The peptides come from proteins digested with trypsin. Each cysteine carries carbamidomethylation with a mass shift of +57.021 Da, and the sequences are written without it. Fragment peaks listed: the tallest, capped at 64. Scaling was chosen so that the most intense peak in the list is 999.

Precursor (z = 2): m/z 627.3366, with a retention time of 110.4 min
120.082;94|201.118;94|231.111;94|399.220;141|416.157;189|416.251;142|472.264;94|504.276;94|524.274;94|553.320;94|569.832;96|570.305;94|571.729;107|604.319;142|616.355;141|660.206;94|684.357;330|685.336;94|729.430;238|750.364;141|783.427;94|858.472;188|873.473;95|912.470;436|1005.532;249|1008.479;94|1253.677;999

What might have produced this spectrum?
- DLLEVMHQLR [99%]

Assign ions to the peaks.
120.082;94 [?]|201.118;94 [?]|231.111;94 [?]|399.220;141 [?]|416.157;189 [?]|416.251;142 [?]|472.264;94 [?]|504.276;94 [y8-H2O++]|524.274;94 [?]|553.320;94 [y4]|569.832;96 [?]|570.305;94 [b5]|571.729;107 [?]|604.319;142 [?]|616.355;141 [?]|660.206;94 [?]|684.357;330 [y5]|685.336;94 [?]|729.430;238 [?]|750.364;141 [?]|783.427;94 [y6]|858.472;188 [?]|873.473;95 [?]|912.470;436 [y7]|1005.532;249 [?]|1008.479;94 [?]|1253.677;999 [?]